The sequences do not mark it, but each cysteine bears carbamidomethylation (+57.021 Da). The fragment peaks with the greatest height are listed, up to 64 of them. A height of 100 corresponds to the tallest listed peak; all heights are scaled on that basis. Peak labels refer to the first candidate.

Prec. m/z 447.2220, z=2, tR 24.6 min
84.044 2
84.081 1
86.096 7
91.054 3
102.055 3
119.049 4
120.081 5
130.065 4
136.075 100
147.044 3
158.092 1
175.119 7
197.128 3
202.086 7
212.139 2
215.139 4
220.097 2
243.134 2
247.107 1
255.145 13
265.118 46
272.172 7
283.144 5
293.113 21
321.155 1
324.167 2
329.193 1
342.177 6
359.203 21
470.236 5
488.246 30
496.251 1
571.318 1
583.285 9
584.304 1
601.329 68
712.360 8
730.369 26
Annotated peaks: {"y1+ +R": 175.119, "y2+ +P": 272.172, "y3+ +S": 359.203, "y4+ +E": 488.246, "y5+ +I": 601.329, "y6+ +E": 730.369, "b2+ +YE": 293.113, "y1-NH3+": 158.092, "y2-NH3+": 255.145, "y3-NH3+": 342.177, "y4-H2O+": 470.236, "y5-NH3+": 584.304, "y6-H2O+": 712.360, "a2+": 265.118, "int. EI-CO": 215.139, "int. EI": 243.134, "imm. E-H2O": 84.044, "imm. L/I": 86.096, "imm. E": 102.055, "imm. Y": 136.075}
Proposed peptide: YEIESPR (0.99)
Formula: C39H60N10O14; Monoisotopic mass: 892.4290 Da; Precursor mass error: +0.4 ppm; Explained intensity: 87%; Protein: Inactive ATP-dependent zinc metalloprotease FTSHI 1 (KIW84_070709, A0A9D4VH19); Measured neutral mass: 892.429 Da; Residues whose order the peaks leave open: none

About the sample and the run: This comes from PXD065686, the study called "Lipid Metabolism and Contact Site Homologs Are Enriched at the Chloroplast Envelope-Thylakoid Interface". Sample organism: Lathyrus oleraceus. The proteins were cleaved with trypsin. The peptides were measured on Orbitrap Eclipse.